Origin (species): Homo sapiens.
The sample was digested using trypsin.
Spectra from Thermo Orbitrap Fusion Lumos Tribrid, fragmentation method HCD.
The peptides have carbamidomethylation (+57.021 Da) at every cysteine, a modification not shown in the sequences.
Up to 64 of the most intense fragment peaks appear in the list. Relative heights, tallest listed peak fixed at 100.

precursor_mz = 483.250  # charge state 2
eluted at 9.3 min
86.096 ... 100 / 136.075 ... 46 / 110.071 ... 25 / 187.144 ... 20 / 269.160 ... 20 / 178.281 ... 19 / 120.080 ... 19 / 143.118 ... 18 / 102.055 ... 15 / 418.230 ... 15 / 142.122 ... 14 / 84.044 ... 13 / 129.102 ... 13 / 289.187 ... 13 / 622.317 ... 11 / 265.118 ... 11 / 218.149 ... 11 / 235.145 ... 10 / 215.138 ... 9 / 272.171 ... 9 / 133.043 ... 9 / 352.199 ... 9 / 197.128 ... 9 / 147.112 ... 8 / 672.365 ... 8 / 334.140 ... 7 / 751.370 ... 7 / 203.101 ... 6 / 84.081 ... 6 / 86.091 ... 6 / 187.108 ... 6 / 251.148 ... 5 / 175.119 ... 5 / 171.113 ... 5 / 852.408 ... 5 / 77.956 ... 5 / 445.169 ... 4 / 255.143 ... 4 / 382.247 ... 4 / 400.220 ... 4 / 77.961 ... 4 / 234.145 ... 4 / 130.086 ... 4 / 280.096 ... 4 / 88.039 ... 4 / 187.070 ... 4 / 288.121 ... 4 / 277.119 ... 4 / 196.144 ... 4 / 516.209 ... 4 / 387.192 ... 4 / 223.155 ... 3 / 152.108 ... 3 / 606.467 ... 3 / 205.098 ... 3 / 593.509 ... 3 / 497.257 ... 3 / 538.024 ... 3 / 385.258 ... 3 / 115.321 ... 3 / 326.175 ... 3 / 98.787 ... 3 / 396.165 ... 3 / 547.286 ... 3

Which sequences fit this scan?
ITEGFEAAK
P(correct): 99%

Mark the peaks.
86.096: Imm-L/I, 187.144: a2, 120.080: Imm-F, 102.055: Imm-E, 418.230: y4, 84.044: Imm-E-H2O, 129.102: y1-H2O, 289.187: y3, 622.317: y6, 218.149: y2, 215.138: b2, 197.128: b2-H2O, 147.112: y1, 334.140: internal EGF, 84.081: Imm-K-NH3, 852.408: y8, 400.220: y4-H2O, 130.086: y1-NH3, 288.121: internal TEG, 547.286: y5-H2O